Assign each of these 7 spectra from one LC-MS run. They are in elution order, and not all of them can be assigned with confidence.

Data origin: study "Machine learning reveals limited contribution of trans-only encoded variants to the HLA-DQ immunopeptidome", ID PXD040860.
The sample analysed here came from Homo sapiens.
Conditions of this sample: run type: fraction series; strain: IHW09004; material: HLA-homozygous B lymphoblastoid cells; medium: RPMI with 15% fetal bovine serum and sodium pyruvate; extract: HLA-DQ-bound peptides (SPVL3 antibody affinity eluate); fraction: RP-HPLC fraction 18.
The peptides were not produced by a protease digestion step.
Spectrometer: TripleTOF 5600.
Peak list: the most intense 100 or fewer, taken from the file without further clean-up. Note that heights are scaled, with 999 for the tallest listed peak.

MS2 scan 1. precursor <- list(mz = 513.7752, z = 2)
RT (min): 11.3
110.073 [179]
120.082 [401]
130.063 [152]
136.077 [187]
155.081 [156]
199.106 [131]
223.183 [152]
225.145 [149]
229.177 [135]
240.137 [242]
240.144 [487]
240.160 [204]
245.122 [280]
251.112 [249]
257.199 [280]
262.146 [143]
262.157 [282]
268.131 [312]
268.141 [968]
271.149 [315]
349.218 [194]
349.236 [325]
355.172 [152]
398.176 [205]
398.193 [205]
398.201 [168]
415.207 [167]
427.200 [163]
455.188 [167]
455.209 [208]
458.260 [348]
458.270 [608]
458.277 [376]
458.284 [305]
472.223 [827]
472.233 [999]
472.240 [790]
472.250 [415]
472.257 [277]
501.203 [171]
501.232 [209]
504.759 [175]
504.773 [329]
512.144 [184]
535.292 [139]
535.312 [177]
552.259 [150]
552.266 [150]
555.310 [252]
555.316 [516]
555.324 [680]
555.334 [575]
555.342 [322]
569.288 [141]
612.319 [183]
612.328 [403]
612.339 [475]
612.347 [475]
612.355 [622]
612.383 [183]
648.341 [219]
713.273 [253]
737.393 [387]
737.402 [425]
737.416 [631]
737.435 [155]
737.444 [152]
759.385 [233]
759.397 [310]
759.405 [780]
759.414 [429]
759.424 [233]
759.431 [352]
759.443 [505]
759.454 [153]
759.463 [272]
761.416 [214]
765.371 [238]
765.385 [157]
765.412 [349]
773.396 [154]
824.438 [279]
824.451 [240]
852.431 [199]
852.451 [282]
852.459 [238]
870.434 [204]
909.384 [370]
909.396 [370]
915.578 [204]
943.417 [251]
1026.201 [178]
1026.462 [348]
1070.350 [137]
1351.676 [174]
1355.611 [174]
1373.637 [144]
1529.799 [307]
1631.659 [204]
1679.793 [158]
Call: (pyro)-QRFGPPVSR
Confidence: 0.95
Error: -4.7 ppm
Matched intensity: 29%
Order not fixed by the main ion series: P6-V7
Fragment assignments:
120.08: imm(F)
240.14: a2
245.12: y2-NH3
251.11: b2-NH3
262.15: y2
268.14: b2
398.18: b3-NH3
415.21: b3
455.21: b4-NH3
458.26: y8²⁺
458.27: y4
472.23: b4
504.77: parent-H2O²⁺
552.26: b5-NH3
555.32: y5
569.29: b5
612.35: y6
737.40: a7
759.41: y7
765.41: b7
824.44: a8
852.43: b8

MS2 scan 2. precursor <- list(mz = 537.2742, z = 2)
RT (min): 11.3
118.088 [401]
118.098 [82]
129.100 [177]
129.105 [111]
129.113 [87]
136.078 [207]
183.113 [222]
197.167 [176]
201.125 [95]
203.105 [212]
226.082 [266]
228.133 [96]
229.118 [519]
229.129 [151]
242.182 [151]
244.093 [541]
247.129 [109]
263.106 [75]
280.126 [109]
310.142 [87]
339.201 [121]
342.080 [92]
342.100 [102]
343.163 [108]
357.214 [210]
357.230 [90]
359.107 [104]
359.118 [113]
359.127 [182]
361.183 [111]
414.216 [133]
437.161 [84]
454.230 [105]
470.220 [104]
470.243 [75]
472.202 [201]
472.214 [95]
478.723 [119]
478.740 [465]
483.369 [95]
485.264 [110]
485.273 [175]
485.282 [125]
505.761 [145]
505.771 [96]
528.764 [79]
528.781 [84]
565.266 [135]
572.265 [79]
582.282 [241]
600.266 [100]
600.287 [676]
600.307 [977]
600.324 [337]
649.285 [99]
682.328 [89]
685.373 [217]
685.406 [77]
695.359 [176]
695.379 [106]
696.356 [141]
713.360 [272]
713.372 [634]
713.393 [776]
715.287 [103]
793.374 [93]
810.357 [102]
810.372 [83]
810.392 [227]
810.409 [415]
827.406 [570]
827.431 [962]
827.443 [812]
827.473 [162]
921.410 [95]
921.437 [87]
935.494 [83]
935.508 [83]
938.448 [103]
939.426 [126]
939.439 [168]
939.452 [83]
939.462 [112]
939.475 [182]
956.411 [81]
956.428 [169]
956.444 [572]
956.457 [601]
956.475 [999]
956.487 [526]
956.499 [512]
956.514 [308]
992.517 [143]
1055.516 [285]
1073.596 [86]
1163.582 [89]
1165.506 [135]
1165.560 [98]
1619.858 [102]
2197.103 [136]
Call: KLDQDLNEV
Confidence: 0.98
Error: -5.8 ppm
Matched intensity: 35%
Order not fixed by the main ion series: K1-L2
Fragment assignments:
118.09: y1
229.12: y2-H2O
242.18: b2
247.13: y2
339.20: b3-H2O
343.16: y3-H2O
357.21: b3
359.12: internal DQD
361.18: y3
414.22: b7²⁺
470.22: b8-NH3²⁺
472.20: internal LDQD
478.74: b8²⁺
485.27: b4
528.76: parent-NH3²⁺
572.27: y5-NH3
582.28: b5-H2O
600.31: b5
695.38: b6-H2O
713.39: b6
810.39: b7-NH3
827.43: b7
938.45: b8-H2O
939.44: b8-NH3
939.45: b8-H2O M+1
956.48: b8

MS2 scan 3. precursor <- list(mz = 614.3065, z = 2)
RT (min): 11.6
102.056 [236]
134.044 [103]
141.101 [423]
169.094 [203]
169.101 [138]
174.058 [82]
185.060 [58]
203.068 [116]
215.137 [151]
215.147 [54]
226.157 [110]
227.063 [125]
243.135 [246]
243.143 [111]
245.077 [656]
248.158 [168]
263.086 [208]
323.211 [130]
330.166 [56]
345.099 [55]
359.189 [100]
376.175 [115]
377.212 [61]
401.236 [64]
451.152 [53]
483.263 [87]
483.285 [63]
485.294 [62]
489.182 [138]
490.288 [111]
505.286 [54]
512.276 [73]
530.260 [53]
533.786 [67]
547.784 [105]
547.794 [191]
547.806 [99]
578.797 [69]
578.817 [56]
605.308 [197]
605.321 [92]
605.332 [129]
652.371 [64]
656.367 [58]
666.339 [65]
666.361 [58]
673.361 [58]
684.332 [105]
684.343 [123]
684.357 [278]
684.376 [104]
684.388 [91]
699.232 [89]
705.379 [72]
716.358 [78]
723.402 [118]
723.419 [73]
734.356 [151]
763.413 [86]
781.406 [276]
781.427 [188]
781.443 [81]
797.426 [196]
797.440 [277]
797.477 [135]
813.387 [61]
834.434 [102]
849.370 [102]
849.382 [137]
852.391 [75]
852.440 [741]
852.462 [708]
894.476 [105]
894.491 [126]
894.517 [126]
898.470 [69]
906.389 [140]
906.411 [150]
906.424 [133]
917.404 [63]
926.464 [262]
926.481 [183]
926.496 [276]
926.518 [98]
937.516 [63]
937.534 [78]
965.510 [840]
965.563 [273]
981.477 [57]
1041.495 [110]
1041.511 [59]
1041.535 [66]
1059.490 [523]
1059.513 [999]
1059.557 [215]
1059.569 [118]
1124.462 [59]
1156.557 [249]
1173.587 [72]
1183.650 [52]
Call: TLDKHKELED
Confidence: 0.80
Fragment assignments:
102.06: imm(E)
134.04: y1
215.14: b2
245.08: y2-H2O
263.09: y2
330.17: b3
376.18: y3
483.29: b8²⁺
547.79: b9²⁺
605.31: parent-H2O²⁺
705.38: b6-H2O
723.42: b6
834.43: b7-H2O
852.46: b7
898.47: y7
965.56: b8

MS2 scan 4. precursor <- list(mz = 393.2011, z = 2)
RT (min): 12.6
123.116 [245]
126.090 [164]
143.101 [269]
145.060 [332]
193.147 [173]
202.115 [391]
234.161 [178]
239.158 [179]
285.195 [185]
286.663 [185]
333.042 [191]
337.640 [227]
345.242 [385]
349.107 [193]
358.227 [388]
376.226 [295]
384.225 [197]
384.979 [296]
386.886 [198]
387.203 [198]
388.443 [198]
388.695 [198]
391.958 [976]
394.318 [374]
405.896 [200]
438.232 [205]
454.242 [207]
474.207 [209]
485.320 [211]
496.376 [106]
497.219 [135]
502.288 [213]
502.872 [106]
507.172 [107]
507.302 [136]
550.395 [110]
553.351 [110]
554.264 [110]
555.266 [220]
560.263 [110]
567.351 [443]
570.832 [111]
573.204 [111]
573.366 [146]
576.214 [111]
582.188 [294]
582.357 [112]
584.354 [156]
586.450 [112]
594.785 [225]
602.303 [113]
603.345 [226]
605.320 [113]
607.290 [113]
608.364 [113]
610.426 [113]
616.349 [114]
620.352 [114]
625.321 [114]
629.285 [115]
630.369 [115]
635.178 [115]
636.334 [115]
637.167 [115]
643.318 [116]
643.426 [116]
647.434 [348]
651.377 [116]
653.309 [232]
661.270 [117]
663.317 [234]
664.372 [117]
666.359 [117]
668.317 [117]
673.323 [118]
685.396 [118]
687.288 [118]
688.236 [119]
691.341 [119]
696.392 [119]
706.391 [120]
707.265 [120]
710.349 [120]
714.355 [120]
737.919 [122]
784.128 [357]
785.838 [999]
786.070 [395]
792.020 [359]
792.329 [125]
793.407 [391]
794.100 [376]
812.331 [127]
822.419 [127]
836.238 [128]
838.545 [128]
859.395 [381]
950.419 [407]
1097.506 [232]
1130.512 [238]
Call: unknown

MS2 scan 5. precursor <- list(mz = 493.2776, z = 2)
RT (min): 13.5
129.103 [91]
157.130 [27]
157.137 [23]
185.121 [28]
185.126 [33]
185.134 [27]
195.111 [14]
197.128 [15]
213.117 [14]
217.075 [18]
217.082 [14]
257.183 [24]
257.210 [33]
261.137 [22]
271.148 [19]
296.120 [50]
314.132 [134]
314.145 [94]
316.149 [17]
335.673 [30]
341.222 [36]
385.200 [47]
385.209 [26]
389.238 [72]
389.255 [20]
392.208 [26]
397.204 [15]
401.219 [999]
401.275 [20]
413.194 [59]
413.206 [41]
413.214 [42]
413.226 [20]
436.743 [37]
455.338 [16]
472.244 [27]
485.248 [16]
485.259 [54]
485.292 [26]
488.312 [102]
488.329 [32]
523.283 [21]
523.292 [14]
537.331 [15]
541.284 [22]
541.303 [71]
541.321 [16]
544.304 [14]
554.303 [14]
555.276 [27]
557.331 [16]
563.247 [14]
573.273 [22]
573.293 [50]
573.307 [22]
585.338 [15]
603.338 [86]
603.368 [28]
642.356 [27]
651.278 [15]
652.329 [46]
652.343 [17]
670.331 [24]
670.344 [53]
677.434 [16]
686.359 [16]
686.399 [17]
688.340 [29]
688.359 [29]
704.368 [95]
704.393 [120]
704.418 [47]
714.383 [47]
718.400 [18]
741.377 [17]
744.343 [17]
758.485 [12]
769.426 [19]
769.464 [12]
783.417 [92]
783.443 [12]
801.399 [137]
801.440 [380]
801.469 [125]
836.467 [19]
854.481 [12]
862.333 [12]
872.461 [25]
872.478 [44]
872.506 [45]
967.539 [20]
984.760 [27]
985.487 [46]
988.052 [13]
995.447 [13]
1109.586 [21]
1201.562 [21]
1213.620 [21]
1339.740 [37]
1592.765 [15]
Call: LAPTDVKEL
Confidence: 0.99
Error: -8.6 ppm
Matched intensity: 52%
Order not fixed by the main ion series: none
Fragment assignments:
157.14: a2
185.13: b2
217.08: internal TD
261.14: y2
314.13: internal PTD
316.15: internal TDV
389.24: y3
392.21: y7-H2O²⁺
401.22: y7²⁺
413.21: internal PTDV
436.74: y8²⁺
472.24: internal DVKE
488.31: y4
541.30: internal PTDVK
585.34: y5-H2O
603.34: y5
670.34: internal PTDVKE
686.36: y6-H2O
704.39: y6
783.42: y7-H2O
801.44: y7
836.47: b8-H2O
854.48: b8
872.48: y8

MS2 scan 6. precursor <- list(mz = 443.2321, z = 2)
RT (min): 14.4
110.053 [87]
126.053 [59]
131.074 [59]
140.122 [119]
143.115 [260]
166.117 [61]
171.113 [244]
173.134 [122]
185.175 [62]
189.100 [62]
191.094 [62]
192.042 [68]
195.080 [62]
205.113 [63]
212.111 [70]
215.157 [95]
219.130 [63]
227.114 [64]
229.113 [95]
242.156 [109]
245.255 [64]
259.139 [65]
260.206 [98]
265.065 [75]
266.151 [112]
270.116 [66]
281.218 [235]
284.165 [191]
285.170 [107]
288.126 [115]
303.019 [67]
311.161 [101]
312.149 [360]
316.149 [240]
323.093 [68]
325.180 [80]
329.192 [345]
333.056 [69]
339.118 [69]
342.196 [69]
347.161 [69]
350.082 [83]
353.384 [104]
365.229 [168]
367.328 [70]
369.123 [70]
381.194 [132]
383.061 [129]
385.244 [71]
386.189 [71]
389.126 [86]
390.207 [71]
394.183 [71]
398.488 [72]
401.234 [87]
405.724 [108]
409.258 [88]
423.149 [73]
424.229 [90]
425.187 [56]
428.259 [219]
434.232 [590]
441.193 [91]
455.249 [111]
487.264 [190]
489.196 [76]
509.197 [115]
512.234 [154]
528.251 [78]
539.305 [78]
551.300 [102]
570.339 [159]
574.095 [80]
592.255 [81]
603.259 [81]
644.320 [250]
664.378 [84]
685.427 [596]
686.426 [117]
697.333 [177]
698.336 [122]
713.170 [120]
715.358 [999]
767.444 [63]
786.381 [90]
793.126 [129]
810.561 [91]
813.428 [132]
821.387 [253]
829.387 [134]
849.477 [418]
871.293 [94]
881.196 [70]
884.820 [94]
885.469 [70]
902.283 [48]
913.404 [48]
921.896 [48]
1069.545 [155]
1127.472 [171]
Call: not identified

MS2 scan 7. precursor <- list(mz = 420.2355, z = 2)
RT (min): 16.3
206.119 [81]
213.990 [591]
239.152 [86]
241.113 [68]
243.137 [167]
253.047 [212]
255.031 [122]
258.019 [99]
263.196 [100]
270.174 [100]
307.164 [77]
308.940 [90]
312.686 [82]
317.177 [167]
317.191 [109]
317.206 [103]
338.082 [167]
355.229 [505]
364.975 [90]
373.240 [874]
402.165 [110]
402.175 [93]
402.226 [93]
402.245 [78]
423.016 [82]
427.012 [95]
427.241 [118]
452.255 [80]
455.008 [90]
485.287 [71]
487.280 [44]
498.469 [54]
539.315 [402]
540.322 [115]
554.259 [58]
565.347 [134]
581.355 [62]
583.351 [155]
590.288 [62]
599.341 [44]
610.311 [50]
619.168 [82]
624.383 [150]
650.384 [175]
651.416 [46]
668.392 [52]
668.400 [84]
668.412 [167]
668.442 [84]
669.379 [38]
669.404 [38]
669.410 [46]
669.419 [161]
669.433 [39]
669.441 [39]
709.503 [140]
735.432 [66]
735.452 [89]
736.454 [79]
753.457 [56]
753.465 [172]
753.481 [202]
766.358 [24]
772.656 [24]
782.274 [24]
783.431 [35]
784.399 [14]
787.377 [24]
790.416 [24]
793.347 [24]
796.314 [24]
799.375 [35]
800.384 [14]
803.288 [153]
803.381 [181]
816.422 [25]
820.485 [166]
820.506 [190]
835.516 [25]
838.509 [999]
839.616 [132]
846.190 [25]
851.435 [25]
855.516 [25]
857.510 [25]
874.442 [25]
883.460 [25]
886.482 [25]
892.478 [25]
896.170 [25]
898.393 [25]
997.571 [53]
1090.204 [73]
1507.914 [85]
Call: none found